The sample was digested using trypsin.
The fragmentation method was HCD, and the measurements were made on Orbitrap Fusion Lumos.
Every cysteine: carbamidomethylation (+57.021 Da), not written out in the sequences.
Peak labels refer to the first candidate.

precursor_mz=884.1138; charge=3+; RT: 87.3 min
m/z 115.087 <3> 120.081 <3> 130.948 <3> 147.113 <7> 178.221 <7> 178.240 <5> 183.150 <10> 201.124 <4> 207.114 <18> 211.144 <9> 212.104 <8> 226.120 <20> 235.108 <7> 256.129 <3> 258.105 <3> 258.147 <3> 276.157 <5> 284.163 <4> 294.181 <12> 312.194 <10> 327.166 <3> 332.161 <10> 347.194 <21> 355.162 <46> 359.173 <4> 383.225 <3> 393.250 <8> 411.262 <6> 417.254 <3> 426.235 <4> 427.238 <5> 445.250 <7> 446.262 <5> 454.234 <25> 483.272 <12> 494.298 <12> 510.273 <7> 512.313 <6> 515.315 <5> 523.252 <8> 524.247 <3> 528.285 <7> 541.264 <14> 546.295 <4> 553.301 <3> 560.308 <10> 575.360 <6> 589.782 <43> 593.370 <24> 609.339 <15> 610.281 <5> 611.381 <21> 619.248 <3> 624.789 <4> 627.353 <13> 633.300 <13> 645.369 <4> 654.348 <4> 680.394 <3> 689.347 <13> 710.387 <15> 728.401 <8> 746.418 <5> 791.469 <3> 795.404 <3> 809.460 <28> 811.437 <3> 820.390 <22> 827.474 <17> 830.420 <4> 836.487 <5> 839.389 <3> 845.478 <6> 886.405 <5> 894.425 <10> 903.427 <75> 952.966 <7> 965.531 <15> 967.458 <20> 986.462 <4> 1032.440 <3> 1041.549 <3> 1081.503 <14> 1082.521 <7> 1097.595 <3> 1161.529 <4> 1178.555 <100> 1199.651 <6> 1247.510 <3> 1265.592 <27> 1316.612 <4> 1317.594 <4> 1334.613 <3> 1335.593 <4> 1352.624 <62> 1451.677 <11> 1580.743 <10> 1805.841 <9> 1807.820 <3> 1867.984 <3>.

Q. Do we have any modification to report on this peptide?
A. No, none to report.

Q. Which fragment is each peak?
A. 120.08 is F immonium, 147.11 is y1, 183.15 is int(PI-CO), 201.12 is int(TV), 207.11 is a2, 211.14 is int(PI), 212.10 is int(PN), 226.12 is int(PQ), 235.11 is b2, 258.15 is y2-H2O, 276.16 is y2, 294.18 is int(PIT-H2O), 312.19 is int(PIT), 332.16 is b3, 347.19 is y3, 355.16 is int(PQE), 359.17 is int(PNF), 411.26 is int(PITV), 417.25 is a4, 426.24 is int(TVPQ), 427.24 is b4-H2O, 445.25 is b4, 446.26 is y4, 454.23 is int(VPQE), 512.31 is int(PITVT), 528.29 is b5-H2O, 541.26 is int(PQEVS), 546.30 is b5, 560.31 is y5, 589.78 is y10(2+), 611.38 is int(PITVTV), 624.79 is y11-NH3(2+), 627.35 is b6-H2O, 633.30 is y11(2+), 645.37 is b6, 689.35 is y6, 728.40 is b7-H2O, 746.42 is b7, 820.39 is y7, 827.47 is b8-H2O, 845.48 is b8, 894.43 is y16-H2O(2+), 903.43 is y16(2+), 952.97 is y17(2+), 967.46 is y8, 1081.50 is y9, 1161.53 is y10-NH3, 1178.56 is y10, 1199.65 is b11, 1265.59 is y11, 1334.61 is y12-H2O, 1335.59 is y12-NH3, 1352.62 is y12, 1451.68 is y13, 1580.74 is y14, 1805.84 is y16

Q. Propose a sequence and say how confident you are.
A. SFPITVTVPQEVSSPNFMENVAEK
ID confidence: confident
Runners-up: nothing close

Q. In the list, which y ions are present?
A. y1, y2, y3, y4, y5, y6, y7, y8, y9, y10, y11, y12, y13, y14, y16 and y17.

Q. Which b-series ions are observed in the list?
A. b2, b3, b4, b5, b6, b7, b8 and b11.

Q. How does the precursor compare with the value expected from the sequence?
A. Since the calculated m/z is 884.1071, the error works out to +7.5 ppm.